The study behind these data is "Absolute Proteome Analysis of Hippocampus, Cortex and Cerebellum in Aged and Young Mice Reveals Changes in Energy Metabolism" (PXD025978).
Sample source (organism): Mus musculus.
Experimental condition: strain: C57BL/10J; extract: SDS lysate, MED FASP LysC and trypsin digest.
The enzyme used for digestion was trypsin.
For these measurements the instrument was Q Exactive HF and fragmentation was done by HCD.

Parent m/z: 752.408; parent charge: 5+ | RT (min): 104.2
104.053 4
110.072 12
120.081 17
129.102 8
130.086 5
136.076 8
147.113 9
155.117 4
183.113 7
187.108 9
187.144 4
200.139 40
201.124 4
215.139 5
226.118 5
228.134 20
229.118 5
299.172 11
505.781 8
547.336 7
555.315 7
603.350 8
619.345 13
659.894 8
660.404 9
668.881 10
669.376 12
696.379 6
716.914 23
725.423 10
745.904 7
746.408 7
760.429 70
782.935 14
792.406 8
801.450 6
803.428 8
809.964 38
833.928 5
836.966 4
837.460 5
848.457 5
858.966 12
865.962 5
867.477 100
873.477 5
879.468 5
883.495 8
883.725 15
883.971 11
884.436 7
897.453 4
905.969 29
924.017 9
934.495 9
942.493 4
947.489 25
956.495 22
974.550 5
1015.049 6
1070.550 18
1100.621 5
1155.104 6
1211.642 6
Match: NLALSGFRQIHVIDMDTIDVSNLNRQFLFRPK
Assignment confidence: 0.99
Formula: C168H269N49O47S | Calculated mass: 3756.9886 Da | Matched intensity: 79% | Bond coverage: 18 of 31 | Protein match: NEDD8-activating enzyme E1 catalytic subunit (Uba3, Q8C878) | Protein positions: 87-118 | Protein's organism: Mus musculus | Neutral mass: 3757.004 Da
What each peak is: y1 = 147.113, y4 = 547.336, y9++ = 603.350, y10++ = 659.894, y11++ = 716.914, y12++ = 760.429, y13++ = 809.964, y14++ = 867.477, y15++ = 924.017, y16++ = 974.550, y19++ = 1155.104, y20++ = 1211.642, b2 = 228.134, b3 = 299.172, b10 = 1100.621, b11++ = 619.345, b12++ = 668.881, b13++ = 725.423, b14++ = 782.935, b15++ = 848.457, b16++ = 905.969, b17++ = 956.495, b19++ = 1070.550, y1-H2O = 129.102, y1-NH3 = 130.086, y13-NH3++ = 801.450, y14-NH3++ = 858.966, b16-NH3++ = 897.453, b17-H2O++ = 947.489, a2 = 200.139, int(LS-H2O) = 183.113, int(VS) = 187.108, int(TI-CO) = 187.144, int(LS) = 201.124, int(TI) = 215.139, int(ID) = 229.118, M immonium = 104.053, H immonium = 110.072, F immonium = 120.081, b12++ isotope = 669.376